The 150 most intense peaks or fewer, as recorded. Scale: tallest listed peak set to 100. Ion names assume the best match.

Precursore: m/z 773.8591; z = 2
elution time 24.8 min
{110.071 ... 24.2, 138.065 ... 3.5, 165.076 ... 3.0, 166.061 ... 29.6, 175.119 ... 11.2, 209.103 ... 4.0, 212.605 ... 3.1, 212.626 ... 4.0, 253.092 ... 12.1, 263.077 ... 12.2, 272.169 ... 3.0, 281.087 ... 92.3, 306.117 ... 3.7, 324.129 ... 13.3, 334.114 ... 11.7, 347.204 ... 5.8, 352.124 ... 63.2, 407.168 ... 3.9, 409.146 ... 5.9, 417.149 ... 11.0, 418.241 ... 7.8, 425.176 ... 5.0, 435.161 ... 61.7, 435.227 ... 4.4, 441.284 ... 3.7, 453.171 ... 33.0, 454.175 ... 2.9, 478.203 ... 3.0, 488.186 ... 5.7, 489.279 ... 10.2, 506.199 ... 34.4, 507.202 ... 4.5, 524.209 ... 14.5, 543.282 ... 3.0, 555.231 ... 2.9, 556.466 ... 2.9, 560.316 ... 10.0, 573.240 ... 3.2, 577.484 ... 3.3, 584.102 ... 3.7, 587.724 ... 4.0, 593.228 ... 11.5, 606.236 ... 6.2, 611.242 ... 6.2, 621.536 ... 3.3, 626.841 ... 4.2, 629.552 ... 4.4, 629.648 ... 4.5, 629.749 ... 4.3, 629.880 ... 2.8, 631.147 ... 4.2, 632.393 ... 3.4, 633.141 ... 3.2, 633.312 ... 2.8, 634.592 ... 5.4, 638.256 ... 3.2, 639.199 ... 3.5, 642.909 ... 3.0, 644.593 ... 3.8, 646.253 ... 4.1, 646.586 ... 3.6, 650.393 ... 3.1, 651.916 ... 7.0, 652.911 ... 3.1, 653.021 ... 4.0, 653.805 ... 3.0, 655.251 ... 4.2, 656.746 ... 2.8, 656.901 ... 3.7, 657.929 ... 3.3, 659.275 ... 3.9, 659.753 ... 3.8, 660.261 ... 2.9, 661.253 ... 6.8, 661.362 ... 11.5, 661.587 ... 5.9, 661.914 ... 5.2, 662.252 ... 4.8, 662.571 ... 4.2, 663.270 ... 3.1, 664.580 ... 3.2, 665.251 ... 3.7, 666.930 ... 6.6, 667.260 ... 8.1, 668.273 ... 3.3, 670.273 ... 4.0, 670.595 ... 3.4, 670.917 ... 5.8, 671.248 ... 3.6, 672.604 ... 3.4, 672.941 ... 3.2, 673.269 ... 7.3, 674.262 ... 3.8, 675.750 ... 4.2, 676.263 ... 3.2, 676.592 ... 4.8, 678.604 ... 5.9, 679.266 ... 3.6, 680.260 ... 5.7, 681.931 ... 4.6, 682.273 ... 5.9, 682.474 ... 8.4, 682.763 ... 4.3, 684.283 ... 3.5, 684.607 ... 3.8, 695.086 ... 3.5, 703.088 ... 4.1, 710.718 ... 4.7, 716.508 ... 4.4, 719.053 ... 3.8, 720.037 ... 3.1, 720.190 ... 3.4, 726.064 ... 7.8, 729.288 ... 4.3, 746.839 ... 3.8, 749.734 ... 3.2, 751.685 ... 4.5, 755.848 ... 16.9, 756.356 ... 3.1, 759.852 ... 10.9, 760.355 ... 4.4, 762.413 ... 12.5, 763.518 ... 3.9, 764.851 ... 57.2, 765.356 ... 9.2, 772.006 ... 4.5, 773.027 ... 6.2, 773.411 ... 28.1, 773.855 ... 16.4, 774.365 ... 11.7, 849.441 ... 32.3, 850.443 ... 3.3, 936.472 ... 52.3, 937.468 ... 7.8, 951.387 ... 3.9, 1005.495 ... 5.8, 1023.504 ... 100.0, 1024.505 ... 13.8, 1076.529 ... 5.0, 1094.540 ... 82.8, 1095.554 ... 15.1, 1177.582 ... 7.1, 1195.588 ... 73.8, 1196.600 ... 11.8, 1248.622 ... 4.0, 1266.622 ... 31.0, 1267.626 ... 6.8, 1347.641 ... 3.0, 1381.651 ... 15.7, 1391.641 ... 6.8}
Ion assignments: [(110.071, "imm H"), (138.065, "a1"), (166.061, "b1"), (175.119, "y1"), (253.092, "a2"), (263.077, "b2-H2O"), (281.087, "b2"), (324.129, "a3"), (334.114, "b3-H2O"), (347.204, "y3"), (352.124, "b3"), (418.241, "y4"), (425.176, "a4"), (435.161, "b4-H2O"), (453.171, "b4"), (454.175, "b4 M+1"), (489.279, "y5"), (506.199, "b5-H2O"), (507.202, "b5-H2O M+1"), (524.209, "b5"), (543.282, "y6-NH3"), (560.316, "y6"), (593.228, "b6-H2O"), (611.242, "b6"), (661.362, "y7"), (680.260, "b7-H2O"), (762.413, "y8"), (764.851, "prec-H2O++"), (765.356, "prec-H2O++ M+1"), (773.855, "prec++"), (774.365, "prec++ M+1"), (849.441, "y9"), (850.443, "y9 M+1"), (936.472, "y10"), (937.468, "y10 M+1"), (1005.495, "y11-H2O"), (1023.504, "y11"), (1024.505, "y11 M+1"), (1076.529, "y12-H2O"), (1094.540, "y12"), (1095.554, "y12 M+1"), (1177.582, "y13-H2O"), (1195.588, "y13"), (1196.600, "y13 M+1"), (1248.622, "y14-H2O"), (1266.622, "y14"), (1267.626, "y14 M+1"), (1381.651, "y15")]
Candidates: {"[Formyl]-HDATASSSTTAAATAR": "90%"}
Modified residues: formylation on the N-terminus
Precursor mass error: +1.1 ppm
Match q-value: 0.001
Source protein: Protein bassoon (Bsn, O88737)
Protein positions: 2653-2668
Protein's organism: Mus musculus
Neutral mass: 1545.704 Da
Stretches of unproven order: T14-A15

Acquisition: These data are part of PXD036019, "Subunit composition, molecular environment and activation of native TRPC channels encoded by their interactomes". Species listed for the study: Mus musculus and Rattus norvegicus. Conditions of this sample: material: brain plasma membrane-enriched fraction; genotype: TRPC1 knockout; treatment: affinity purification with anti-TRPC1 antibodies (1A+1B); extract: solubilised in ComplexioLyte CL-91. The proteins were cleaved with trypsin.